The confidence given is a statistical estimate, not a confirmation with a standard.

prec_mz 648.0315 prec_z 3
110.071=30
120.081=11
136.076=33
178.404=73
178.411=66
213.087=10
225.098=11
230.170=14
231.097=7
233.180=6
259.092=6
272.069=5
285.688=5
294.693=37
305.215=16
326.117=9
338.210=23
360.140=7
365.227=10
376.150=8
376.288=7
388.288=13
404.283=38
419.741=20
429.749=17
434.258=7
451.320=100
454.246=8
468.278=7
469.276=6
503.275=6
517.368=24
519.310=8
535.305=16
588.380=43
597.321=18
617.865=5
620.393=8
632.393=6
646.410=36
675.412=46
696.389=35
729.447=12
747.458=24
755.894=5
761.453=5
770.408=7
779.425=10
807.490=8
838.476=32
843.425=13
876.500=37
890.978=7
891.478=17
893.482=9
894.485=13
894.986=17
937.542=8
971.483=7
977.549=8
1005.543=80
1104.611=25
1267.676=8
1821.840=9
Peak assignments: 451.320 y1 +K(+304.21), 588.380 y2 +H, 294.693 y2^2+, 675.412 y3 +S, 338.210 y3^2+, 838.476 y4 +Y, 419.741 y4^2+, 937.542 y5 +V, 469.276 y5^2+, 404.283 b1 +(+304.21)-V, 517.368 b2 +L, 646.410 b3 +E, 747.458 b4 +T, 876.500 b5 +E, 1005.543 b6 +E, 1104.611 b7 +V, 1267.676 b8 +Y, 729.447 b4-18, 376.288 a1, 977.549 a6, 213.087 int. ET-18, 225.098 int. SH, 231.097 int. ET, 259.092 int. EE, 360.140 int. ETE, 110.071 imm(H), 136.076 imm(Y), 305.215 whole tag
Match: (+304.21)-VLETEEVYSHK(+304.21) (near certain)
Modifications: a TMTpro tag on the N-terminus and a TMTpro tag on K11
Calculated mass: 1941.0704 Da
Precursor mass error: +1.1 ppm
Cleavages seen: 10 of 10
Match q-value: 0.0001

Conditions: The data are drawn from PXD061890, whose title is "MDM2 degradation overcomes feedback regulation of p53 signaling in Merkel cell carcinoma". The material is from Homo sapiens. Proteins were proteolysed with trypsin. Peptides were fragmented with HCD and the spectra were recorded on Orbitrap Fusion Lumos.